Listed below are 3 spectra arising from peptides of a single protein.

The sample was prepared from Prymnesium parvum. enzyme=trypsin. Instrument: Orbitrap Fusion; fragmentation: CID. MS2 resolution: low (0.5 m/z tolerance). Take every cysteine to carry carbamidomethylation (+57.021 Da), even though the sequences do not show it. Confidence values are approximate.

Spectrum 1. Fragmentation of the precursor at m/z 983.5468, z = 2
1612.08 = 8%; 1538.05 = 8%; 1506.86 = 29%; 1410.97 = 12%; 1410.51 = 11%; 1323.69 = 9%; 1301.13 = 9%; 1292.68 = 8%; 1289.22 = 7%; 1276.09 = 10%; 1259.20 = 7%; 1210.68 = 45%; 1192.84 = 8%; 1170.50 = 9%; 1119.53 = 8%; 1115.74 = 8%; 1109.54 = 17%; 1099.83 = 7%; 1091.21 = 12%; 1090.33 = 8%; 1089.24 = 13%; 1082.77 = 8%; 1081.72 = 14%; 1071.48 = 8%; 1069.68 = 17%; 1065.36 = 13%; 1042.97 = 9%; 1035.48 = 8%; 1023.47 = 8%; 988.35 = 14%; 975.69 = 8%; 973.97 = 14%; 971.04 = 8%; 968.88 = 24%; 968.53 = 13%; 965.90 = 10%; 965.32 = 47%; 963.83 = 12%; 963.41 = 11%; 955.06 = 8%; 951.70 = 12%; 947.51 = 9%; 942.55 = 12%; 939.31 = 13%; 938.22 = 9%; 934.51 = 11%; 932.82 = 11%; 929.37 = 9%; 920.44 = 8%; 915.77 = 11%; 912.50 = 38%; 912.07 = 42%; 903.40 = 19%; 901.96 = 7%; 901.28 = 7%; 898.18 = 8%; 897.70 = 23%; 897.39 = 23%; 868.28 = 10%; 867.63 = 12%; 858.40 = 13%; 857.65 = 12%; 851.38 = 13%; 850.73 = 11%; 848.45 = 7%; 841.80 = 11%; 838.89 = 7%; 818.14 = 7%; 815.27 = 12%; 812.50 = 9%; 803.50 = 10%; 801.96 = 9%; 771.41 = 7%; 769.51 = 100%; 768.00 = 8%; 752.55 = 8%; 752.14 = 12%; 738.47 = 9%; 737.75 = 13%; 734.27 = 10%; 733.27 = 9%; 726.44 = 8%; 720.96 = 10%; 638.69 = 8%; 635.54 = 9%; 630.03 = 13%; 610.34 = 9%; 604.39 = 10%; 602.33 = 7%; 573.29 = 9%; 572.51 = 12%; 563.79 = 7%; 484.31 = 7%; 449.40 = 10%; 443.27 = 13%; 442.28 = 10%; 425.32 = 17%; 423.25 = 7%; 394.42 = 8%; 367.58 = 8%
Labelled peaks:
* 769.51 = y7
* 897.70 = y8 +K
* 968.53 = y9 +A
* 1081.72 = y10 +L
* 1210.68 = y11 +E
* 1323.69 = y12 +I
* 1410.97 = y13 +S
* 1069.68 = b10
* 1506.86 = b14
* 818.14 = b15^2 +Q
* 442.28 = y4-H2O
* 443.27 = y4-NH3
* 752.55 = y7-NH3
* 1192.84 = y11-H2O
* 738.47 = b7-H2O
* 1082.77 = y10 isotope
Possible sequences:
1) LNAQESIELAKPVIQQGK	0.99

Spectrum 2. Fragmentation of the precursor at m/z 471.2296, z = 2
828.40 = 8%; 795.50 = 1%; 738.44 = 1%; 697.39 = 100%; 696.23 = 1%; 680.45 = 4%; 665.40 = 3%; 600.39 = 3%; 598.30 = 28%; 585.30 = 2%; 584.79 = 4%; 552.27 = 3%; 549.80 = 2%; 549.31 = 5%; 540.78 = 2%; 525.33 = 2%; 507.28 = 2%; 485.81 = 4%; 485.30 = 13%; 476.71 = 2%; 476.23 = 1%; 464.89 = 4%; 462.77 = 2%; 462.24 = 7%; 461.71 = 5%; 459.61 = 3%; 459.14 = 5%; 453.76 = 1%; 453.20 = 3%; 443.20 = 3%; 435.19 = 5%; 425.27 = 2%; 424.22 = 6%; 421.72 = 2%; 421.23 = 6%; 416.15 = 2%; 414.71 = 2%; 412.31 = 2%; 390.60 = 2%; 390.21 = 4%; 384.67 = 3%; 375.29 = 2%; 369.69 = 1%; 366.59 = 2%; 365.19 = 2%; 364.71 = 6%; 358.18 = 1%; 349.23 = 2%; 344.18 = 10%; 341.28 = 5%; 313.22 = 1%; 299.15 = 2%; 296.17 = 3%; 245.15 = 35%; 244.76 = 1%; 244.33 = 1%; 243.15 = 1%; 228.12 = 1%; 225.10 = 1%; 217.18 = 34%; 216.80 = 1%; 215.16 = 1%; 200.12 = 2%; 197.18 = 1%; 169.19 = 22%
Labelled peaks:
* 435.19 = y3 +CQK
* 598.30 = y4 +Y
* 697.39 = y5 +V
* 349.23 = y5^2
* 828.40 = y6 +M
* 414.71 = y6^2
* 245.15 = b2 +IM
* 344.18 = b3 +V
* 217.18 = a2
* 462.24 = parent-H2O^2
Possible sequences:
1) IMVYCQK	0.99

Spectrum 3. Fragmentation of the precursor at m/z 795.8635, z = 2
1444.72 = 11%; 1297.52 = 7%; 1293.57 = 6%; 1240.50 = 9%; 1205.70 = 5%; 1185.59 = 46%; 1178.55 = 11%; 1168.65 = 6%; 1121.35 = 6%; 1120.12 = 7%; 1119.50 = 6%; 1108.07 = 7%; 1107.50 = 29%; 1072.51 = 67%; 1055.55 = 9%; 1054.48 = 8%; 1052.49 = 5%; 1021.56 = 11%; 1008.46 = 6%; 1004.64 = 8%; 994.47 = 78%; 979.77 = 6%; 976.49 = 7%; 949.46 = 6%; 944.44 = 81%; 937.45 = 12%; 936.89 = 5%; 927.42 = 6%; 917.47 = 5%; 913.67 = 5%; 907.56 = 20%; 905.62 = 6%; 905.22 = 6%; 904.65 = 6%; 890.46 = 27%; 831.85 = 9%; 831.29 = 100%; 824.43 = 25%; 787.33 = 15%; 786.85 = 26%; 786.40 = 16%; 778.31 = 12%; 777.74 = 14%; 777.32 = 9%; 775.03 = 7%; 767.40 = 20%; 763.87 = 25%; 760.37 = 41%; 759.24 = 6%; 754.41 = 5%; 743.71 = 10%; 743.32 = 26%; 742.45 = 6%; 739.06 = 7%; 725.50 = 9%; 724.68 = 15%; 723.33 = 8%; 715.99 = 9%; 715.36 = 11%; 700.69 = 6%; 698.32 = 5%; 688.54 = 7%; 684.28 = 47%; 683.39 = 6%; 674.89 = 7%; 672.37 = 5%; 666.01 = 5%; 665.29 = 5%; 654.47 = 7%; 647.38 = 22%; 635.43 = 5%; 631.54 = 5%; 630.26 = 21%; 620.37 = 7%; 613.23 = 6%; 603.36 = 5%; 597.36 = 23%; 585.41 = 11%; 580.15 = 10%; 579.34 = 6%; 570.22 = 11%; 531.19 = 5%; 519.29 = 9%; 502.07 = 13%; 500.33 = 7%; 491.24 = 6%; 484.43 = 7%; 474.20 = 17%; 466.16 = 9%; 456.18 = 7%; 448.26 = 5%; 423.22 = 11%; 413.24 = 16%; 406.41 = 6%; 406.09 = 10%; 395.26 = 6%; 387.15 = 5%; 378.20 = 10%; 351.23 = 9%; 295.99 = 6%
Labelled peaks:
* 423.22 = y3 +EM(+15.99)K
* 570.22 = y4 +M(+15.99)
* 684.28 = y5 +N
* 831.29 = y6 +F
* 944.44 = y7 +I
* 1072.51 = y8 +Q
* 1185.59 = y9 +L
* 674.89 = y10^2 +Y
* 519.29 = b5
* 647.38 = b6 +Q
* 907.56 = b8 +IF
* 1021.56 = b9 +N
* 1297.52 = b11 +M(+15.99)E
* 927.42 = y7-NH3
* 1054.48 = y8-H2O
* 630.26 = b6-NH3
* 742.45 = b7-H2O
* 743.32 = b7-NH3
* 890.46 = b8-NH3
* 378.20 = a4
* 491.24 = a5
* 406.09 = b4 or y3-NH3
* 760.37 = b7 or y12^2
* 1444.72 = b12 or y11-H2O
* 786.85 = parent-H2O^2
Possible sequences:
1) AGNYLQIFNM(+15.99)EM(+15.99)K	0.99

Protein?
Clathrin heavy chain linker core motif domain-containing protein (AB1Y20_005213, A0AB34J3M4).

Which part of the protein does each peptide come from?
AGNYLQIFNMEMK (86-98), LNAQESIELAKPVIQQGK (433-450), IMVYCQK (507-513).

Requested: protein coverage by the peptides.
Of 603 residues, they cover 38 (6%).